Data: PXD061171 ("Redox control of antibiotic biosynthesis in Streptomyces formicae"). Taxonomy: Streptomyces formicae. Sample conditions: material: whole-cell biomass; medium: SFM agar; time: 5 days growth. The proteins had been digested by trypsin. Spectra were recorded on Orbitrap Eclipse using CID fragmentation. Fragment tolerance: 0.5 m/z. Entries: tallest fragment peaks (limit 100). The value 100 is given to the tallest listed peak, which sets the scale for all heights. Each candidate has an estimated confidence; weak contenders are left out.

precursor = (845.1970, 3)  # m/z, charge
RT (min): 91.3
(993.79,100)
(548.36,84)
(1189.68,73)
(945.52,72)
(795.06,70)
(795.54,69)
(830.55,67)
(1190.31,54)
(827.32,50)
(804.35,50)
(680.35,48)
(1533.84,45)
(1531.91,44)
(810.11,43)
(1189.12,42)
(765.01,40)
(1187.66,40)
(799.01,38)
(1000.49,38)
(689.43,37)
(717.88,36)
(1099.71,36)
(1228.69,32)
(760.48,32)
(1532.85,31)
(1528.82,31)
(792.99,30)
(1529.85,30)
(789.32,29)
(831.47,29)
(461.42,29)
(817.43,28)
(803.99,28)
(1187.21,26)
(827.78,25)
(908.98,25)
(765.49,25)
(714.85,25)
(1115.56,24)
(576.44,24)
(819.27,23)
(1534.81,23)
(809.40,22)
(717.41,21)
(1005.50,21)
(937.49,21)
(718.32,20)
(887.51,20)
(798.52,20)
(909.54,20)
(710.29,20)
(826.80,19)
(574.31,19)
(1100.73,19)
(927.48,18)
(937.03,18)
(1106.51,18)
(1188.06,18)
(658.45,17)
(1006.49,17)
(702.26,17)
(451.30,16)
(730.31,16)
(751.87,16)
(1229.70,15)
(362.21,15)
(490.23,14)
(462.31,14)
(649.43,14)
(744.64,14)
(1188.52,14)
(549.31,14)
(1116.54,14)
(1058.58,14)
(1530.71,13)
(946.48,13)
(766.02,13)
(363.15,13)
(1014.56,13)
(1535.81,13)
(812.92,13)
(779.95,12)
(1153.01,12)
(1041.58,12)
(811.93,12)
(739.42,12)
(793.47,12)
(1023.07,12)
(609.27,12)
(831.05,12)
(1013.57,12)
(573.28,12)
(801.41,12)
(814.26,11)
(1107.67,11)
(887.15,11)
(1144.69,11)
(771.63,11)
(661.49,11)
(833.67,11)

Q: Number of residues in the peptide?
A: Number of residues: 15.

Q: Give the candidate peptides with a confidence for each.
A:
1. [TMTpro]-LAIDIDGK[TMTpro]PELVIPK[TMTpro] (prob. 0.99)

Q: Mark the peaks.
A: y1 at 451.30 | y2 at 548.36 | y3 at 661.49 | y4 at 760.48 | y7 at 1099.71 | y9^2+ at 795.06 | y11^2+ at 908.98 | y13^2+ at 1023.07 | y14^2+ at 1058.58 | b4 at 717.41 | b5 at 830.55 | b6 at 945.52 | b8^2+ at 717.88 | b10^2+ at 831.05 | b11^2+ at 887.51 | b12^2+ at 937.03 | b13^2+ at 993.79 | b6-H2O at 927.48 | a2 at 461.42 | a3 at 574.31 | b9 or y8 at 1531.91 | y2 M+1 at 549.31 | b6 M+1 at 946.48 | y7 M+1 at 1100.73

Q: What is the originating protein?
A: Large ribosomal subunit protein bL25 (rplY, A0A291QA71), residues 60 to 74.

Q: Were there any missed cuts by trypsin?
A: Zero missed sites.

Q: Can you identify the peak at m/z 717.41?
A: Assignment for m/z 717.41: b4, i.e. the first 4 residues (LAID), charge 1+.

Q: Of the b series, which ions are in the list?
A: b4, b5, b6, b8, b10, b11, b12 and b13.